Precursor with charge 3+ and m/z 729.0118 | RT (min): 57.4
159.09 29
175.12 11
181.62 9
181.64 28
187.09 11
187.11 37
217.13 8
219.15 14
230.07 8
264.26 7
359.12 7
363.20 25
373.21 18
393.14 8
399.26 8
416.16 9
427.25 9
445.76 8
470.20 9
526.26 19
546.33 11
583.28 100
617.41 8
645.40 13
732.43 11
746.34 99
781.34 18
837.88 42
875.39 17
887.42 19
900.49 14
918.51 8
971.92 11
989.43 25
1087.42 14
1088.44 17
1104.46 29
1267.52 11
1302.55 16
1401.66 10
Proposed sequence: FVK(+58.01)LVSWYDNEYGYSTR - medium
Peak identities: W immonium 159.09 | y1 175.12 | int. VS 187.11 | a2 219.15 | int. DN 230.07 | int. DNE 359.12 | y3 363.20 | int. YDN 393.14 | int. VK(+58.01)L 399.26 | y4 526.26 | b4 546.33 | y5 583.28 | b5 645.40 | b6 732.43 | y6 746.34 | y7 875.39 | b7-H2O 900.49 | b7 918.51 | y8 989.43 | y9-NH3 1087.42 | y9 1104.46 | y10 1267.52

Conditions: This one is from Saccharomyces cerevisiae. The sample: strain: BY4741; material: isolated vacuoles; genotype: vps35 deletion; time: stationary phase. Protease: trypsin. Spectra from Orbitrap Eclipse, fragmentation method HCD.